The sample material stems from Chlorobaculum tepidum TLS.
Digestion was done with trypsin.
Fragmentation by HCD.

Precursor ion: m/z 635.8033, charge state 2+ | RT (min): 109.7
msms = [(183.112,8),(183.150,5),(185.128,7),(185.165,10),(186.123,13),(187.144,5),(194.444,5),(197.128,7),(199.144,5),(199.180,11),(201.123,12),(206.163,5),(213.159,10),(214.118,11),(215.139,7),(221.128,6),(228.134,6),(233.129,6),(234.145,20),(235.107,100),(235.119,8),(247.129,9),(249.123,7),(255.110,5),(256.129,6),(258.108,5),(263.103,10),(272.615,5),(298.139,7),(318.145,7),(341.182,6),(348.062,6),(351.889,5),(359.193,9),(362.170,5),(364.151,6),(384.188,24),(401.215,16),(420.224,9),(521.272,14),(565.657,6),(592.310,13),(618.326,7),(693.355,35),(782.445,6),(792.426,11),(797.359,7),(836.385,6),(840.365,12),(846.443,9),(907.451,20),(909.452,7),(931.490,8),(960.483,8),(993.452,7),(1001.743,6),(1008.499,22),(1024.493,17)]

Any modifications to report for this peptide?
None.

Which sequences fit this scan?
DFTDVTATWSK 0.99

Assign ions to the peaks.
internal-VT-H2O (183.112), internal-VT (201.123), internal-FT-CO (221.128), y2 (234.145), a2 (235.107), internal-FT (249.123), b2 (263.103), b3 (364.151), y3 (420.224), y4 (521.272), y5 (592.310), y6 (693.355), y7 (792.426), y8 (907.451), y9 (1008.499)

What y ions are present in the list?
y2, y3, y4, y5, y6, y7, y8 and y9.